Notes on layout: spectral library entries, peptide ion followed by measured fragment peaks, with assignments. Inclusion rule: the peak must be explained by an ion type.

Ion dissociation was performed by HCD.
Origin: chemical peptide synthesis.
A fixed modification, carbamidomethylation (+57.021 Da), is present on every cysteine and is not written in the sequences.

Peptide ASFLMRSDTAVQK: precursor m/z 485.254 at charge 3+
120.081[36.8%] "Imm-F"
129.102[15.7%] "y1-18"
130.086[2.7%] "y1-17"
131.082[14.2%] "a2"
143.118[2.4%] "internal AV-28"
147.113[8.2%] "y1"
159.077[16.9%] "b2"
171.113[3.3%] "internal AV"
207.113[4.8%] "internal SF-28"
233.165[5.6%] "internal FL-28"
235.107[3.6%] "internal SF"
257.161[2.5%] "y2-18"
258.145[4.2%] "y2-17"
261.160[2.4%] "internal FL"
275.171[3.1%] "y2"
288.134[10.0%] "b3-18"
306.144[3.7%] "b3"
397.208[4.3%] "b7^2"
432.563[10.8%] "y11^3"
444.230[2.6%] "y8-17^2"
452.745[4.2%] "y8^2"
479.251[6.6%] "prec-18^3"
518.266[43.8%] "y9^2"
546.329[4.9%] "y5"
574.810[62.7%] "y10^2"
581.784[3.6%] "b11-17^2"
648.342[100.0%] "y11^2"
682.851[6.2%] "y12-18^2"
691.859[44.7%] "y12^2"
748.381[2.9%] "y7"
Probability: 0.99

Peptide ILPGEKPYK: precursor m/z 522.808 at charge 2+
127.087[2.9%] "internal PG-28"
129.103[34.3%] "y1-18"
130.087[7.7%] "y1-17"
136.076[1.2%] "Imm-Y"
147.113[13.9%] "y1"
155.082[11.5%] "internal PG"
199.181[73.3%] "a2"
227.176[14.3%] "b2"
233.129[7.1%] "internal PY-28"
240.134[12.2%] "internal EK-18"
258.145[2.7%] "internal EK"
261.124[8.7%] "internal PY"
284.124[33.3%] "internal PGE"
292.166[1.7%] "y2-18"
297.156[2.4%] "internal GEK-18"
310.176[8.3%] "y2"
315.167[4.3%] "internal GEK"
361.196[1.8%] "y6^2"
389.219[8.7%] "y3-18"
400.719[13.4%] "y7-18^2"
407.229[59.9%] "y3"
409.724[100.0%] "y7^2"
412.219[33.6%] "internal PGEK"
466.266[1.7%] "y8^2"
509.273[4.2%] "internal PGEKP"
517.314[3.0%] "y4-18"
535.325[12.8%] "y4"
646.356[1.5%] "y5-18"
664.368[4.7%] "y5"
672.336[9.9%] "internal PGEKPY"
703.378[3.8%] "y6-18"
721.389[30.4%] "y6"
800.432[2.7%] "y7-18"
818.442[42.3%] "y7"
Probability: 0.99